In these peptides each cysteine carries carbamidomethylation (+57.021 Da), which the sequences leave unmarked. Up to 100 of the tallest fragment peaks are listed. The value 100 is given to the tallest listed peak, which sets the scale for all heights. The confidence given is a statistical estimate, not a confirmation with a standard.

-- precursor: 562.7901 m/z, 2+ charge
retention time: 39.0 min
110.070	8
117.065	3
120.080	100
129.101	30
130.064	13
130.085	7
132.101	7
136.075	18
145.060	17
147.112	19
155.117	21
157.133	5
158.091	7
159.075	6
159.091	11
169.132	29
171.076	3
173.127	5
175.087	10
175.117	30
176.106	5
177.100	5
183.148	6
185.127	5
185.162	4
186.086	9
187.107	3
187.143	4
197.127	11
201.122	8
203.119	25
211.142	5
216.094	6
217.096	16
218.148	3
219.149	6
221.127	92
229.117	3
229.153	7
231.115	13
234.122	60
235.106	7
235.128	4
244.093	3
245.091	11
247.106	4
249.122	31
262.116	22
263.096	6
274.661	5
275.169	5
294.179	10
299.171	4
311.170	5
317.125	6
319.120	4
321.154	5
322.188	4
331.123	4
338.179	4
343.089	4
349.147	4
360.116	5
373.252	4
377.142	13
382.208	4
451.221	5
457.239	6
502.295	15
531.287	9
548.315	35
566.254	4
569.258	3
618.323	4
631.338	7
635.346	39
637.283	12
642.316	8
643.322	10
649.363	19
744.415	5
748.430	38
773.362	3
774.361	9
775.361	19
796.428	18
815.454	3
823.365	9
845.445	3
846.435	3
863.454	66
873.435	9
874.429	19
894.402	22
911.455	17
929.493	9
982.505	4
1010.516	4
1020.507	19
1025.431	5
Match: NFDLSPLYR, probability 0.99
PTMs: none
Molecular formula: C52H77N13O15
Calculated monoisotopic mass: 1123.5662 Da
Error: -0.5 ppm
Cleavages seen: 7 of 8
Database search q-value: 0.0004
Neutral mass: 1123.566 Da
Peak assignments: 175.117: y1, 338.179: y2, 548.315: y4, 274.661: y4^2, 635.346: y5, 748.430: y6, 863.454: y7, 1010.516: y8, 262.116: b2, 377.142: b3, 158.091: y1-NH3, 321.154: y2-NH3, 531.287: y4-NH3, 618.323: y5-NH3, 845.445: y7-H2O, 846.435: y7-NH3, 245.091: b2-NH3, 360.116: b3-NH3, 234.122: a2, 349.147: a3, 120.080: F immonium, 136.075: Y immonium, 235.128: a2 M+1

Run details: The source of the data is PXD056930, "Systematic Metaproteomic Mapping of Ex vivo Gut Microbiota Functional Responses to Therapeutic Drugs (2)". Experimental condition: organism: human gut metagenome; material: feces (ex vivo cultured gut microbiota). Proteolysis: trypsin. Acquired on Orbitrap Exploris 480 with HCD.